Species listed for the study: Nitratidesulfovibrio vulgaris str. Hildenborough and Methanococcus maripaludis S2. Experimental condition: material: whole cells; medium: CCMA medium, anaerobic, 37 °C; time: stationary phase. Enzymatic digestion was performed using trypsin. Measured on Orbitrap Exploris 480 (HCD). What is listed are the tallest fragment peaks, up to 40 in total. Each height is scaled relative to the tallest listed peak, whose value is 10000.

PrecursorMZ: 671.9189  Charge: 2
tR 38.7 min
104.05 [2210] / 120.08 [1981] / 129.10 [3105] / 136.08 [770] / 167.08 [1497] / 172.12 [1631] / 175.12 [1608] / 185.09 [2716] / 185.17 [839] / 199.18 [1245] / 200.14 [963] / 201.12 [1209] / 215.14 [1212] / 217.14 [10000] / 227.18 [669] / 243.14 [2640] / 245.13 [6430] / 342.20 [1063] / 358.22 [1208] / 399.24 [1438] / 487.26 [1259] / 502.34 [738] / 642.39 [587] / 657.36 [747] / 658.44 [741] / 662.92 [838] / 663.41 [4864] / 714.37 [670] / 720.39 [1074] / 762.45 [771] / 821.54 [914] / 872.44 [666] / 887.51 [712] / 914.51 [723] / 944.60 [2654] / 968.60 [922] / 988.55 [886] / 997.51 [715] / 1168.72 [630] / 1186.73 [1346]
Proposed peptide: RLEPVLLFLSR
Match confidence: 0.99
Chemical formula: C63H107N17O15 | Cleavages seen: 5 of 10 | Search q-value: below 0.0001 | Species: Nitratidesulfovibrio vulgaris | Precursor neutral mass: 1341.823 Da
Interpreted peaks: [(120.08, "imm(F)"), (175.12, "y1"), (399.24, "b3"), (662.92, "p-H2O++"), (663.41, "p-NH3++"), (821.54, "b7"), (944.60, "y8"), (968.60, "b8"), (1168.72, "b10"), (1186.73, "y10")]